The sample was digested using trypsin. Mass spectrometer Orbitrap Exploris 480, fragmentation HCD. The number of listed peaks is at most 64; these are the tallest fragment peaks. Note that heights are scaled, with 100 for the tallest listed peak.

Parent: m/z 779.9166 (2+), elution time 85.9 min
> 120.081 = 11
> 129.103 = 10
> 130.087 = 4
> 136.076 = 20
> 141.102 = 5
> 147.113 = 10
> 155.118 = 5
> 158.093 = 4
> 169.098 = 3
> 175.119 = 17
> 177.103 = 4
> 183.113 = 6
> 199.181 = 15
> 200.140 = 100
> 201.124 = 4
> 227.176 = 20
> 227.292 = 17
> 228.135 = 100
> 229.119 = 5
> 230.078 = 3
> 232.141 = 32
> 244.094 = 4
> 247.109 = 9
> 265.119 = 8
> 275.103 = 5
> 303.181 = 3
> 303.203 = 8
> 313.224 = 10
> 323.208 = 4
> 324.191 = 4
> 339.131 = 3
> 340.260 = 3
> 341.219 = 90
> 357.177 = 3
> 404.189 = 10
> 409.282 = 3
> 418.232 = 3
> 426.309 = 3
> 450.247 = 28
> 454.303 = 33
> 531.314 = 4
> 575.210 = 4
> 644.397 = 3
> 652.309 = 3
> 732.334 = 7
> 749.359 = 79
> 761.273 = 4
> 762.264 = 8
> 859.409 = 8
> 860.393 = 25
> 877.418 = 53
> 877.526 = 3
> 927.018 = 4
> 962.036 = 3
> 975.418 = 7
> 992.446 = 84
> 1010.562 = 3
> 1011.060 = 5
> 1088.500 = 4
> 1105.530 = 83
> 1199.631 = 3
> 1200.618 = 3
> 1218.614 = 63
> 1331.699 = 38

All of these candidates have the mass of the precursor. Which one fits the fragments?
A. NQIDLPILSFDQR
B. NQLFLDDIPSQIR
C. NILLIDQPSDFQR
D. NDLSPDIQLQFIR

The peptide is NILLIDQPSDFQR (C).

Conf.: 99%
Fragment ions: 228.135 [b2], 200.140 [a2], 341.219 [b3], 992.446 [y8], 1105.530 [y9], 749.359 [y6], 1218.614 [y10], 877.418 [y7], 1331.699 [y11], 454.303 [b4], 450.247 [y3], 860.393 [y7-NH3], 227.176 [int(IL)], 175.119 [y1], 199.181 [int(IL-CO)], 120.081 [immonium F], 313.224 [a3], 859.409 [y7-H2O], 975.418 [y8-NH3], 732.334 [y6-NH3], 229.119 [int(ID)], 158.093 [y1-NH3], 324.191 [b3-NH3], 323.208 [b3-H2O], 201.124 [int(ID-CO)], 244.094 [int(DQ)], 1088.500 [y9-NH3], 340.260 [int(ILL)], 652.309 [y5], 303.181 [y2], 426.309 [a4], 357.177 [int(IDQ)]